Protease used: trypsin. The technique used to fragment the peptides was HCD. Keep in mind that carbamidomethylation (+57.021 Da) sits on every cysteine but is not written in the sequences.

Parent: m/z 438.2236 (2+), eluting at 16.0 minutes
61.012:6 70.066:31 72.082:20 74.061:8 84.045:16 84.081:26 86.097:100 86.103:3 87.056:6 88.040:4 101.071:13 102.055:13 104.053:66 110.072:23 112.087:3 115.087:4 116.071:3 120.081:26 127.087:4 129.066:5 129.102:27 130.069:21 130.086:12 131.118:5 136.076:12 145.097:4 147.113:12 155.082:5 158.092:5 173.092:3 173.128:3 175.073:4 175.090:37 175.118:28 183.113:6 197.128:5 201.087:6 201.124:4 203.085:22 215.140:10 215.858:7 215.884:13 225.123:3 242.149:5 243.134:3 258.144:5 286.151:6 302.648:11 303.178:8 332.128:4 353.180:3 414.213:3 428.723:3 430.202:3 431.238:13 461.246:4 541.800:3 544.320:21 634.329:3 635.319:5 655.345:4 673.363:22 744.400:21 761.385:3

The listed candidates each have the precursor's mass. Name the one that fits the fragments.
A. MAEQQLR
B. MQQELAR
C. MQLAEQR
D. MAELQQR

Option D, MAELQQR. Matched b and y ions per candidate: 6 for A, 2 for B, 3 for C and 8 for D.

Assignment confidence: 99%
Fragment annotation:
- 84.045: imm(E-H2O)
- 86.097: imm(L/I)
- 101.071: imm(Q)
- 102.055: imm(E)
- 104.053: imm(M)
- 112.087: imm(R-NH3)
- 158.092: y1-NH3
- 173.092: int AE-CO
- 175.090: a2
- 175.118: y1
- 201.087: int AE
- 203.085: b2
- 215.140: int EL-CO
- 225.123: int EL-H2O
- 242.149: int LQ
- 243.134: int EL
- 286.151: y2-NH3
- 303.178: y2
- 332.128: b3
- 414.213: y3-NH3
- 431.238: y3
- 544.320: y4
- 673.363: y5
- 744.400: y6